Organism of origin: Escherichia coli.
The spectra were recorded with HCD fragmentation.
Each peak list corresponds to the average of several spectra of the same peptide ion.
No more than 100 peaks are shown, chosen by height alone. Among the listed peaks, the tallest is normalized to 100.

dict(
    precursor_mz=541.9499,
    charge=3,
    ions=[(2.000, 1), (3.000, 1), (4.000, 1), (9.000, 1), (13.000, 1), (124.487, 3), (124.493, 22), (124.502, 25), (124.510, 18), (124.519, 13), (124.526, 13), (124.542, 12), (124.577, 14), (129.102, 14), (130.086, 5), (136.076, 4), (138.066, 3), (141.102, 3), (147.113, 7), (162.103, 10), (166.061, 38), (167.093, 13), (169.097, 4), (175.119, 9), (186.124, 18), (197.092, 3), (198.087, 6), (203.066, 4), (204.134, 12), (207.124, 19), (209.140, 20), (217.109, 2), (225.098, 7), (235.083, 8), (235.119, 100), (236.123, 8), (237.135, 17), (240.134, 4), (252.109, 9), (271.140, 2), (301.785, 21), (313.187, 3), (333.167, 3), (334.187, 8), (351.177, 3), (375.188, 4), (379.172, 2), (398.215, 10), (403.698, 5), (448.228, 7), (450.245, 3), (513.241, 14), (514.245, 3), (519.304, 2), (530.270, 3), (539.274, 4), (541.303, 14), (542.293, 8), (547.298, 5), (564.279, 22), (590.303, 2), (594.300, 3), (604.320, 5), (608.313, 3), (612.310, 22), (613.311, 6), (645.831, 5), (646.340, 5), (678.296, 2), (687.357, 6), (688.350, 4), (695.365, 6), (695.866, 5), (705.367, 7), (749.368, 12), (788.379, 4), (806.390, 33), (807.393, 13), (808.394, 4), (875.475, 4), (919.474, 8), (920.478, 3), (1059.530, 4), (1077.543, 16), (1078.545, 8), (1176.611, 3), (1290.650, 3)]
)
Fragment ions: y1 147.113 | y2 204.134 | y3 398.215 | y4 513.241 | y5 612.310 | y6 749.368 | y6++ 375.188 | y7 806.390 | y7++ 403.698 | y8 919.474 | y10 1077.543 | y10++ 539.274 | y11 1176.611 | y12 1290.650 | y12++ 645.831 | y13++ 695.365 | b2 235.119 | b3 334.187 | b4 448.228 | b5 547.298 | b6 604.320 | b7 705.367 | b9 875.475 | y1-H2O 129.102 | y1-NH3 130.086 | y2-H2O 186.124 | y5-H2O 594.300 | y7-H2O 788.379 | y10-H2O 1059.530 | b2-H2O 217.109 | b5-NH3 530.270 | b7-H2O 687.357 | a2 207.124 | a5 519.304 | HV-CO internal 209.140 | HV internal 237.135 | H(+57.02)G internal 252.109 | NVG internal 271.140 | VNV internal 313.187 | HVN internal 351.177 | HVNV internal 450.245 | b2 13C 236.123 | y4 13C 514.245 | y5 13C 613.311 | y12++ 13C 646.340 | b7-H2O 13C 688.350 | y13++ 13C 695.866 | y7 13C 807.393 | y7 13C2 808.394 | y8 13C 920.478 | y10 13C 1078.545
Best candidate: PHVNVGTIGHVDH(+57.02)GK, probability 98%
Mods: carbamidomethylation on H13
Chemical formula: C70H110N24O21
Backbone bonds with an ion: 13 of 14